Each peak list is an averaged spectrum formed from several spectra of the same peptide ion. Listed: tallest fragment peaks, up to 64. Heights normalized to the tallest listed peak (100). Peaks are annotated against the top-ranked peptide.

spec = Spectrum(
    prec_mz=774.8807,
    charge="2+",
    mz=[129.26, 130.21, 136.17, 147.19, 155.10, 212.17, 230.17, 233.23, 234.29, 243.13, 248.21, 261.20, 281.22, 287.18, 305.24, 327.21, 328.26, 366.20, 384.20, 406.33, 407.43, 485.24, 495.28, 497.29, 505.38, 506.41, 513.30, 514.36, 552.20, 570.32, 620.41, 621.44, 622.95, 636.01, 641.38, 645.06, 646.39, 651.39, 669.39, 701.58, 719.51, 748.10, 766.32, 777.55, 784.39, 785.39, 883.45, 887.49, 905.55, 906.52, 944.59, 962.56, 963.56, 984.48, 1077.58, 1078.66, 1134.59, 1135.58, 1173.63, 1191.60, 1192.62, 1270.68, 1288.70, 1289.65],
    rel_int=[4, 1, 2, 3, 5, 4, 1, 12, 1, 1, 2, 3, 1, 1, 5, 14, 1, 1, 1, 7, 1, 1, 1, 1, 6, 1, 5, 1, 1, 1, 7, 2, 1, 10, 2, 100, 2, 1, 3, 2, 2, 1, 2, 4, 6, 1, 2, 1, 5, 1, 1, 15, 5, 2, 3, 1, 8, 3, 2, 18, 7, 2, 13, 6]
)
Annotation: 129.26 (y1-H2O), 147.19 (y1), 233.23 (a2), 248.21 (y2), 261.20 (b2), 305.24 (y3), 406.33 (y4), 407.43 (y4 M+1), 505.38 (y5), 506.41 (y5 M+1), 620.41 (y6), 621.44 (y6 M+1), 636.01 (y14-H2O++), 645.06 (y14++), 719.51 (y7), 905.55 (y9), 906.52 (y9 M+1), 962.56 (y10), 963.56 (y10 M+1), 1077.58 (y11), 1078.66 (y11 M+1), 1134.59 (y12), 1135.58 (y12 M+1), 1191.60 (y13), 1192.62 (y13 M+1), 1288.70 (y14), 1289.65 (y14 M+1)
Interpretation: FLPGGDGEGVDVTGTK (prob. 99%)
Mods: none; Monoisotopic mass: 1547.7468 Da; Bond coverage: 13 of 15

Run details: The specimen is from Zea mays. Fragmentation by HCD. Fragment m/z values are accurate only to about 0.5.